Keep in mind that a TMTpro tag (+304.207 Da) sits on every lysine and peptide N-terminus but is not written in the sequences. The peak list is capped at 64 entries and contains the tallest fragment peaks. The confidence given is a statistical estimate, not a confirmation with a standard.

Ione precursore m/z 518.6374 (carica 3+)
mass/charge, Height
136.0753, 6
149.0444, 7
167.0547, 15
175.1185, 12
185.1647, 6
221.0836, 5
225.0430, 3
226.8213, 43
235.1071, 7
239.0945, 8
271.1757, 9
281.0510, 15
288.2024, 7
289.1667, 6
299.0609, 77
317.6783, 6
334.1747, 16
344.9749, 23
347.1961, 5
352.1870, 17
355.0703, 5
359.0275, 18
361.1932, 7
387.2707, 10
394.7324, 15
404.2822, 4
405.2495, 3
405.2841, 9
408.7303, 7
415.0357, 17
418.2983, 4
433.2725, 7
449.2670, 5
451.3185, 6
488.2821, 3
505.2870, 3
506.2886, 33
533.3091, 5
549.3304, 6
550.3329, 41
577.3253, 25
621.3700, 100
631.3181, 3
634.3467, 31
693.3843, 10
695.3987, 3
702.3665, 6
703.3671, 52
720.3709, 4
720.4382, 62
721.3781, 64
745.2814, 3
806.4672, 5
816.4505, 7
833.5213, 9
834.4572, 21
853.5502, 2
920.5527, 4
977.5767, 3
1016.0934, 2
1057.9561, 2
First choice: GSGAGSLVAYVLR
Reliability: 99%
Elemental formula: C63[13C]7H117N17[15N]2O20
Theoretical neutral mass: 1552.8898 Da
Error: +0.4 ppm
Explained intensity: 60%
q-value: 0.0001
Precursor neutral mass: 1552.890 Da
Stretches of unproven order: G1-S2
Peak labels:
y1: 175.1185
y2: 288.2024
y3: 387.2707
y4: 550.3329
y5: 621.3700
y6: 720.4382
y7: 833.5213
y8: 920.5527
y9: 977.5767
b2: 449.2670
b3: 506.2886
b4: 577.3253
b5: 634.3467
b6: 721.3781
b7: 834.4572
y2-17: 271.1757
y4-17: 533.3091
b3-18: 488.2821
b6-18: 703.3671
b7-18: 816.4505
a4: 549.3304
a6: 693.3843
a7: 806.4672
int AY: 235.1071
int VAY: 334.1747
imm Y: 136.0753

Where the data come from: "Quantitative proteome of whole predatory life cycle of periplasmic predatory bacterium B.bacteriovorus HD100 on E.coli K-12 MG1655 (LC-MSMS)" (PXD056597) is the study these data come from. Sample source (organism): Bdellovibrio bacteriovorus HD100. Conditions of this sample: strain: HD100 and K-12 MG1655; material: cell pellet; genotype: wild type; medium: Ca/HEPES buffer. Peptides were generated by digestion with trypsin. Instrument = Orbitrap Fusion Lumos.